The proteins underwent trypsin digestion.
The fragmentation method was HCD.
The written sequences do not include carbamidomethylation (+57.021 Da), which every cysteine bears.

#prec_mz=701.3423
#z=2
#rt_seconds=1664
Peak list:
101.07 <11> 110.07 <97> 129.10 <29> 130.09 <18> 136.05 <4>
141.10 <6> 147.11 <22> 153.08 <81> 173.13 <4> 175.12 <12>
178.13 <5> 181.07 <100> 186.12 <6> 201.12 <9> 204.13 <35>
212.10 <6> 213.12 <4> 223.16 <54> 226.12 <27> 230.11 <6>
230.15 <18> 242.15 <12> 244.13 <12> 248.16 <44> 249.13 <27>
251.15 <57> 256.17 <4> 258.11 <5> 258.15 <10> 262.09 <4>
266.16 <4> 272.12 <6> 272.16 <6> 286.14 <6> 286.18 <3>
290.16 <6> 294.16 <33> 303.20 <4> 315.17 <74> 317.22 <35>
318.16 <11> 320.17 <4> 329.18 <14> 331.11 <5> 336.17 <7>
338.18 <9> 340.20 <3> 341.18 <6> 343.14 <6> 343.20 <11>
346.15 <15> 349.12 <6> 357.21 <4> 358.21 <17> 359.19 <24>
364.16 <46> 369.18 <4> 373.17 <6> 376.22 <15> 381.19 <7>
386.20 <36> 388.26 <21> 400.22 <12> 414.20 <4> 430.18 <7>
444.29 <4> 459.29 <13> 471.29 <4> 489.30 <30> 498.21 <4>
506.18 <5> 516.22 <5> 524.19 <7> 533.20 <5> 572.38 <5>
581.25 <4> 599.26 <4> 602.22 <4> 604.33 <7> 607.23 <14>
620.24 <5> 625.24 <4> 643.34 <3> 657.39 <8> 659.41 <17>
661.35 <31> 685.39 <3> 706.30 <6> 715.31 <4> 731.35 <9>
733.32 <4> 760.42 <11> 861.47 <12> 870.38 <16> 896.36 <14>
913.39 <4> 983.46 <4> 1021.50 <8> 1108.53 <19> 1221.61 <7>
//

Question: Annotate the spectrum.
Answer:
147.11 → y1 +K
248.16 → y2 +T
376.22 → y3 +Q
489.30 → y4 +L
604.33 → y5 +D
661.35 → y6 +G
760.42 → y7 +V
861.47 → y8 +T
1021.50 → y9 +C
1108.53 → y10 +S
1221.61 → y11 +L
181.07 → b1 +[Carbamyl]-H
294.16 → b2 +L
381.19 → b3 +S
913.39 → b8
129.10 → y1-H2O
130.09 → y1-NH3
230.15 → y2-H2O
358.21 → y3-H2O
359.19 → y3-NH3
471.29 → y4-H2O
643.34 → y6-H2O
153.08 → a1
266.16 → a2
173.13 → LS-CO internal
201.12 → LS internal
212.10 → QT-H2O internal
230.11 → QT internal
242.15 → LQ internal
258.15 → TVG internal
262.09 → CT internal
272.12 → VGD internal
286.14 → GDL internal
331.11 → SCT-H2O internal
343.20 → LQT internal
349.12 → SCT internal
373.17 → TVGD internal
414.20 → GDLQ internal
101.07 → imm Q
110.07 → imm H

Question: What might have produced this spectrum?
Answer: [Carbamyl]-HLSCTVGDLQTK (confident)